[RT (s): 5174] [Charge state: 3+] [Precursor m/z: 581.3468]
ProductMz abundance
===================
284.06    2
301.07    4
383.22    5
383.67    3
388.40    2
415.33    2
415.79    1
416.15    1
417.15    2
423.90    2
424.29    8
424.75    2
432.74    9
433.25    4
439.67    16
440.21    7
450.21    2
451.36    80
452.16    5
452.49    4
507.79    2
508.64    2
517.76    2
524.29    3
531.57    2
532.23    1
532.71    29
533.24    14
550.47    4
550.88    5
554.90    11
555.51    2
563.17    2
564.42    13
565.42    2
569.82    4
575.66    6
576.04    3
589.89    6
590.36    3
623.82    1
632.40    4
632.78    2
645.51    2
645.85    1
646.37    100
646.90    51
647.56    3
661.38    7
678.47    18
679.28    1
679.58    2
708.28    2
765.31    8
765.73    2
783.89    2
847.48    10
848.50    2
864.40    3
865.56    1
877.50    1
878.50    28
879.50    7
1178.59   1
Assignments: y1+ at 451.36, y2+ at 564.42, y3+ at 678.47, y4+ at 864.40, y4++ at 432.74, b5+ at 765.31, b5++ at 383.22, b6+ at 878.50, b6++ at 439.67, b7++ at 532.71, b8+ at 1178.59, b8++ at 589.89, y3-NH3+ at 661.38, y4-NH3+ at 847.48, a1+ at 424.29, b9++ or y9++ at 646.37, y2+ M+1 at 565.42, y3+ M+1 at 679.28, y4-NH3+ M+1 at 848.50, y4+ M+1 at 865.56, b6+ M+1 at 879.50
Proposed sequence: (+304.21)-FAGQGLWNIK(+304.21) [99%]
Modifications: a TMTpro tag on the N-terminus and a TMTpro tag on K10; Monoisotopic mass: 1741.0172 Da; Precursor error: +0.8 ppm; Explained intensity: 66%; Bonds covered: 5 of 9; Organism: Streptomyces formicae; Residues whose order the peaks leave open: F1-G5

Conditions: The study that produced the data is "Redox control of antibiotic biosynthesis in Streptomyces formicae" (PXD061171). Sampled organism(s): Streptomyces formicae. Proteins were proteolysed with trypsin. The mass spectrometer used was Orbitrap Eclipse, with CID as the fragmentation method. Expect fragment mass errors of up to 0.5 m/z.